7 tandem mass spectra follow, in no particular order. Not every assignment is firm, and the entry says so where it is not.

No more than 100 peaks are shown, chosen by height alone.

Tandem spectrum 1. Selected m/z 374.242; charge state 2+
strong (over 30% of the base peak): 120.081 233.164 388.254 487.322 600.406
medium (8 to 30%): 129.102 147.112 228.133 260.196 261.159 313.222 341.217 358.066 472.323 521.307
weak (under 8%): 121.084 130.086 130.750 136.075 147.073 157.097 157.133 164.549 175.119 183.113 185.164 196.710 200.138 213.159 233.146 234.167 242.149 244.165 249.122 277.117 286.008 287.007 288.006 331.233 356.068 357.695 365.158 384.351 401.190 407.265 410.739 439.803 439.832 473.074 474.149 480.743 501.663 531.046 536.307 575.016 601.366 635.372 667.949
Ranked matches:
  FLVGAIK (confidence 99%)
PTMs: none; Molecular formula: C37H62N8O8; Theoretical neutral mass: 746.4691 Da; Measured neutral mass: 746.469 Da
Peak labels:
F immonium	120.08
F immonium iso1	121.08
y1-H2O	129.10
y1-NH3	130.09
y1	147.11
int VG	157.10
int LV-CO	185.16
int LV	213.16
int VGA	228.13
a2	233.16
a2 iso1	234.17
int GAI	242.15
y5++	244.17
y2	260.20
b2	261.16
y3-H2O	313.22
y3	331.23
int LVGA	341.22
y4	388.25
y5	487.32
y6	600.41
b6	601.37

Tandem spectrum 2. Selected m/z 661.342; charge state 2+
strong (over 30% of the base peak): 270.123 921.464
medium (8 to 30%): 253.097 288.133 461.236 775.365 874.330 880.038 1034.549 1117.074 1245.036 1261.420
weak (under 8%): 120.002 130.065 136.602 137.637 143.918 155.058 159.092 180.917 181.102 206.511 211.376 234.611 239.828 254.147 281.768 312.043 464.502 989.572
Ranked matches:
  WTLPNFSSLEK (confidence 60%)
  something unlisted (confidence 40%)
Measured neutral mass: 1320.669 Da
Peak labels:
W immonium	159.09
b2-H2O	270.12
b2	288.13
y8++	461.24
y8	921.46
y9	1034.55

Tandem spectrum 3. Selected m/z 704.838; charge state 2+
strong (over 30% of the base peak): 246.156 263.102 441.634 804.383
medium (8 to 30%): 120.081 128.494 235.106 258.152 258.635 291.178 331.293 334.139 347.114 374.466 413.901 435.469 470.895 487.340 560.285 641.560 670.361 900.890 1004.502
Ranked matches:
  FDAASITQVDDAR (confidence 90%)
PTMs: none; Molecular formula: C59H93N17O23; Theoretical neutral mass: 1407.6630 Da; Measured neutral mass: 1407.661 Da
Peak labels:
F immonium	120.08
a2	235.11
y2	246.16
b2	263.10
b3	334.14
y7	804.38
y9	1004.50

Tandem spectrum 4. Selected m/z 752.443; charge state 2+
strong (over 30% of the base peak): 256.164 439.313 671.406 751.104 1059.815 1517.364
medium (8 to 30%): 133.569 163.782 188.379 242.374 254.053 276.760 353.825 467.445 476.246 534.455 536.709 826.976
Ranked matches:
  LAALTSLYPNLVTK (confidence 60%)
  something unlisted (confidence 40%)
Measured neutral mass: 1502.871 Da
Peak labels:
b3	256.16
y6	671.41

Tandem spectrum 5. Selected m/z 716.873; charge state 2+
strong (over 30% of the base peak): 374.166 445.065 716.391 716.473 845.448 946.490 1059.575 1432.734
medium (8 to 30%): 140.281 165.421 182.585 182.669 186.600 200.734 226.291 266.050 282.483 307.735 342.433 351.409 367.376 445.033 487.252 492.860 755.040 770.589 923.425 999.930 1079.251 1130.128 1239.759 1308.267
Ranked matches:
  TSNAITLNEADKR (confidence 90%)
PTMs: none; Molecular formula: C58H101N19O23; Theoretical neutral mass: 1431.7318 Da; Measured neutral mass: 1431.731 Da
Peak labels:
b4	374.17
b5	487.25
y7	845.45
y8	946.49
y9	1059.58
parent	1432.73

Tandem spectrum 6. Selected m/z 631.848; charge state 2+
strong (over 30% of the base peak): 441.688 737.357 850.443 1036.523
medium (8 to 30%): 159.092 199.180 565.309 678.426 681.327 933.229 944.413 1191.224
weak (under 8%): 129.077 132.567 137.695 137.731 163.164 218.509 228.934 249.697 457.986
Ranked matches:
  IIWLGDLNYR (confidence 90%)
PTMs: none; Molecular formula: C60H91N15O15; Theoretical neutral mass: 1261.6819 Da; Measured neutral mass: 1261.681 Da
Peak labels:
W immonium	159.09
a2	199.18
y4	565.31
y6	737.36
y7	850.44
y8	1036.52

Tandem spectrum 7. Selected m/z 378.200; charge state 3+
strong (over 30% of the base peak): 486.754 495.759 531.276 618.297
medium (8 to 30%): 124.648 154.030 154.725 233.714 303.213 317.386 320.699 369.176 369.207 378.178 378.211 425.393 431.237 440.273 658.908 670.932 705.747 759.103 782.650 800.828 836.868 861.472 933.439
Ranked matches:
  AAEAEKEEKK (confidence 90%)
PTMs: none; Molecular formula: C47H81N13O19; Theoretical neutral mass: 1131.5772 Da; Measured neutral mass: 1131.578 Da
Peak labels:
y7++	431.24
y8-H2O++	486.75
y8++	495.76
y9++	531.28
y7	861.47

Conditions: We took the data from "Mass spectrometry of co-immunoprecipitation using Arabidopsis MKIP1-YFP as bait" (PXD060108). Sample origin: Arabidopsis thaliana. Proteolysis: trypsin. Data were collected on Q Exactive. Fragment m/z values are singly charged equivalents where a charge could be assigned, and as recorded otherwise.